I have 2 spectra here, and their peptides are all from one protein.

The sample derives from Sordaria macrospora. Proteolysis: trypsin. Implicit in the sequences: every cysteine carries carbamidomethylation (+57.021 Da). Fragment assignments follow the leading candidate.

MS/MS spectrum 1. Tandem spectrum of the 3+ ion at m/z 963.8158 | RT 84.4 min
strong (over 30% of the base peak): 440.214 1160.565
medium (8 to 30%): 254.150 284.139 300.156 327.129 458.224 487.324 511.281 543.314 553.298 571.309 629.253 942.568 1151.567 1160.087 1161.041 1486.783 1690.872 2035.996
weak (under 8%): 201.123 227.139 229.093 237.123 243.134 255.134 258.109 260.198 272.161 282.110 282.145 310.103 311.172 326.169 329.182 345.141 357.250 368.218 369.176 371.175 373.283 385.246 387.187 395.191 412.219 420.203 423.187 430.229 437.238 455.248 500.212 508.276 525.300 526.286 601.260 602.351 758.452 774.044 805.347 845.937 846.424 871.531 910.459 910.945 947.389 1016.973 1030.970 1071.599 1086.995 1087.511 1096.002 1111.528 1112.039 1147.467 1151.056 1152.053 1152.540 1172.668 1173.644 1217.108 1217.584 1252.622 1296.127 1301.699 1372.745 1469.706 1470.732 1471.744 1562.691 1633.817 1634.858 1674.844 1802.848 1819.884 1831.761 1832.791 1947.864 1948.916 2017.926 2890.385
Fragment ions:
internal-LS	201.123
internal-EL	243.134
y2+	260.198
a3+	272.161
b3-H2O+	282.145
internal-PW	284.139
b3+	300.156
b4-H2O+	369.176
y3+	373.283
internal-LSAI	385.246
b4+	387.187
a5+	430.229
b5-H2O+	440.214
b5+	458.224
y4+	487.324
internal-PWSE	500.212
a6+	543.314
b6-H2O+	553.298
b6+	571.309
y5+	602.351
internal-PWSEE	629.253
y6+	758.452
y15++	845.937
y7+	871.531
y16++	910.459
y8+	942.568
y9+	1071.599
y19++	1111.528
y20-H2O++	1151.056
y20-NH3++	1151.567
y20++	1160.087
y10+	1172.668
y11+	1301.699
y12+	1372.745
y13+	1486.783
y15+	1690.872
y16+	1819.884
b18+	1947.864
y18+	2035.996
Top candidate: GELSAIPWSEEGFNAETEAIRDNLIK 99%

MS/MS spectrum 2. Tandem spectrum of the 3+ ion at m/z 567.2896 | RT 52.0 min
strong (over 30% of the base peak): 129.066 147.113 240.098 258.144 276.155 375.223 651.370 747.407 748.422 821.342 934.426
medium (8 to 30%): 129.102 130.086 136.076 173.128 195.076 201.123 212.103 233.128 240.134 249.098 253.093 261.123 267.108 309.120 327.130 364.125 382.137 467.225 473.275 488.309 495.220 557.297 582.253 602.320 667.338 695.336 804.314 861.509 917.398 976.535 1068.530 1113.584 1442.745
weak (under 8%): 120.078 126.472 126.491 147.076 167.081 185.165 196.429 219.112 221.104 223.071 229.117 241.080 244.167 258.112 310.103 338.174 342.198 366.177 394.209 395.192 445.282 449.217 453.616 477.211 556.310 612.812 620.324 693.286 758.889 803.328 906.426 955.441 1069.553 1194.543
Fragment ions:
y1-H2O+	129.102
y1-NH3+	130.086
imm Y	136.076
y1+	147.113
internal-SL-CO	173.128
internal-SL	201.123
internal-DL	229.117
internal-PY-CO	233.128
b2-H2O+	240.098
b2-NH3+	241.080
internal-EH-H2O	249.098
internal-HD	253.093
b2+	258.112
y2-H2O+	258.144
internal-PY	261.123
internal-EH	267.108
y2+	276.155
b3-H2O+	327.130
internal-EHD-H2O	364.125
internal-HDL	366.177
y3+	375.223
internal-EHD	382.137
internal-SLEH	467.225
internal-PYLV	473.275
y4+	488.309
internal-LEHD	495.220
y9++	557.297
internal-PYLVE	602.320
y10-H2O++	612.812
y5+	651.370
y6+	748.422
b7-H2O+	821.342
y7+	861.509
b8-H2O+	934.426
y8+	976.535
y9+	1113.584
b10-H2O+	1194.543
y12+	1442.745
Top candidate: EQSLEHDLPYLVEK 99%

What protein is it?
MTHFR SAM-binding regulatory domain-containing protein (SMACR_06582, A0A8S8ZTK8).

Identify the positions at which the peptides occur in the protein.
EQSLEHDLPYLVEK (262-275), GELSAIPWSEEGFNAETEAIRDNLIK (558-583).

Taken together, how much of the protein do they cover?
Coverage: 40 of 772 residues, 5%.